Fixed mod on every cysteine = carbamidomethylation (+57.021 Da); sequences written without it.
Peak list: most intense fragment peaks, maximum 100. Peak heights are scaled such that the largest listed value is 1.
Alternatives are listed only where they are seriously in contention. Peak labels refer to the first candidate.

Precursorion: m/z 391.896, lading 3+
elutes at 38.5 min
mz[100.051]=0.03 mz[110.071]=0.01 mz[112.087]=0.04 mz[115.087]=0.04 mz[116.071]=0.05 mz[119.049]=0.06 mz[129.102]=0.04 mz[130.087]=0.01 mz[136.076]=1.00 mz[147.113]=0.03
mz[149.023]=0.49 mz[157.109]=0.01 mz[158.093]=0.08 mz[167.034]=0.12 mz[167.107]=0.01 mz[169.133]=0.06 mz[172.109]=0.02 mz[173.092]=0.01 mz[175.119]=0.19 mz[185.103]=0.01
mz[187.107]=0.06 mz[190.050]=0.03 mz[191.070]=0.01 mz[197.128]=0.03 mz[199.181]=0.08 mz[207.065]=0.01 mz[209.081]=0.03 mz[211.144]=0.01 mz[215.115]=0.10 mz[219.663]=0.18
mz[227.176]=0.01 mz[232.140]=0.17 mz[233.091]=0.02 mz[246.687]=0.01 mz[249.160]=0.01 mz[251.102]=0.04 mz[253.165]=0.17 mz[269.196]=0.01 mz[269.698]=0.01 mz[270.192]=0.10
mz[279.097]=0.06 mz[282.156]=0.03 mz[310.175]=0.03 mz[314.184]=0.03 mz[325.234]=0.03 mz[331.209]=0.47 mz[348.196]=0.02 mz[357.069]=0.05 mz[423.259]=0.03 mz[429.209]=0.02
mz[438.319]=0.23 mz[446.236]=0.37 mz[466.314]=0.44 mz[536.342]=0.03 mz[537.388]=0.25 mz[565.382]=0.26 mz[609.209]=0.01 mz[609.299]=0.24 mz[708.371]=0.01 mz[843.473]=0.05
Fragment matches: 136.076 = Y immonium, 331.209 = y(3), 466.314 = b(4), 446.236 = y(4), 565.382 = b(5), 537.388 = a(5), 609.299 = y(5), 438.319 = a(4), 175.119 = y(1), 232.140 = y(2), 253.165 = b(2)-17, 215.115 = y(2)-17, 270.192 = b(2), 158.093 = y(1)-17, 279.097 = internal YD, 169.133 = internal PV-28, 843.473 = b(7), 251.102 = internal YD-28, 112.087 = R-17 immonium, 197.128 = internal PV, 314.184 = y(3)-17, 429.209 = y(4)-17, 708.371 = y(6), 157.109 = y(1)-18
Top candidate: IRPVVYDVGR, probability 99%
Bond coverage: 7 of 9 | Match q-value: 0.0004

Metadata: Recorded for this sample: organism: Mycobacterium smegmatis; material: cell lysate immunoprecipitate; treatment: anti-FLAG pull-down; time: 12 h growth. Digested with trypsin. Tandem mass spectra were obtained on orbitrap by means of HCD fragmentation.